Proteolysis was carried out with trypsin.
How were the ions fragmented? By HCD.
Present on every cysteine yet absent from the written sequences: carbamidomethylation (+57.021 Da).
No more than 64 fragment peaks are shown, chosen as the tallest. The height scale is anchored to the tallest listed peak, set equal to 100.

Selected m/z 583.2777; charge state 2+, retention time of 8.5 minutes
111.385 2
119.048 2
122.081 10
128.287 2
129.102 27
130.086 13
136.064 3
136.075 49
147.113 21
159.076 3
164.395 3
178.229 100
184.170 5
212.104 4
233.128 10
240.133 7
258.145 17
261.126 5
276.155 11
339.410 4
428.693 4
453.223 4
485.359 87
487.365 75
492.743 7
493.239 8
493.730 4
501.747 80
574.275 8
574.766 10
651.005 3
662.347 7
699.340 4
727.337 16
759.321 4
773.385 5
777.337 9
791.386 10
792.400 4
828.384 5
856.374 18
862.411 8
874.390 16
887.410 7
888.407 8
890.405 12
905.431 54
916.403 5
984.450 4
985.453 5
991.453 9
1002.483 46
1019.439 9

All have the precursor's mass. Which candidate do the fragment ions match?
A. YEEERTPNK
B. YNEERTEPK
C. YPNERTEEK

Choice C, YPNERTEEK.

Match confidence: secure, 99%
Ion assignments:
501.75: y8++
905.43: y7
136.08: immonium Y
1002.48: y8
129.10: y1-H2O
147.11: y1
258.15: y2-H2O
727.34: internal PNERTE
130.09: y1-NH3
890.41: b7
276.16: y2
791.39: y6
233.13: a2
574.77: parent-NH3++
1019.44: b8
991.45: a8
493.24: y8-NH3++
888.41: y7-NH3
574.28: parent-H2O++
662.35: y5
492.74: y8-H2O++
887.41: y7-H2O
261.13: b2
773.39: y6-H2O
985.45: y8-NH3
453.22: y7++
212.10: internal PN